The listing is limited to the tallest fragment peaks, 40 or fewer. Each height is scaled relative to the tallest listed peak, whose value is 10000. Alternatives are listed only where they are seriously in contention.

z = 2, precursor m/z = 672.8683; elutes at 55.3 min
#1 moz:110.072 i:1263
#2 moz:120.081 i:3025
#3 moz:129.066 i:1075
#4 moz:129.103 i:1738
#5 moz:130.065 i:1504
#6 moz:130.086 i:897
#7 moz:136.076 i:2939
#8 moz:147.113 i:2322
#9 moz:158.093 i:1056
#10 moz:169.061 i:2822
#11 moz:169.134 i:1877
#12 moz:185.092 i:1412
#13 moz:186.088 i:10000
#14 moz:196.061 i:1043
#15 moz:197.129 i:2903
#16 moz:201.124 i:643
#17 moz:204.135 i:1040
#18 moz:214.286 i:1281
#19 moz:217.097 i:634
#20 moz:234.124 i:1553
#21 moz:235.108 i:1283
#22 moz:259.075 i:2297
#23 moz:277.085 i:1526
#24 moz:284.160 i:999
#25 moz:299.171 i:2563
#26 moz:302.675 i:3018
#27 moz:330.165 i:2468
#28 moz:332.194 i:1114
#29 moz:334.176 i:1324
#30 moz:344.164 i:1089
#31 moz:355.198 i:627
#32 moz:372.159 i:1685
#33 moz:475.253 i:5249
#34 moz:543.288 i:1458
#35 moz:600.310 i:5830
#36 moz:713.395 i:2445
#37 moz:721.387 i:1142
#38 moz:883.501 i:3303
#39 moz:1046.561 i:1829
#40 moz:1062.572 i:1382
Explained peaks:
- 147.113: y1 +K
- 204.135: y2 +G
- 332.194: y4 +GA
- 543.288: y6 +PN
- 600.310: y7 +G
- 713.395: y8 +L
- 883.501: y10 +GL
- 1046.561: y11 +Y
- 186.088: b2 +GQ
- 299.171: b3 +I
- 129.103: y1-18
- 130.086: y1-17
- 169.061: b2-17
- 158.093: a2
- 129.066: int GA
- 334.176: int IYG
- 136.076: Y immonium
Peptide candidates: {"GQIYGLLGPNGAGK": "low", "GQLYGLIGPNGAGK": "low"}
Precursor neutral mass: 1343.722 Da

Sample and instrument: Conditions of this sample: organism: mouse gut metagenome; material: faeces. Enzyme used for proteolysis: trypsin. Acquired on Q Exactive HF with HCD.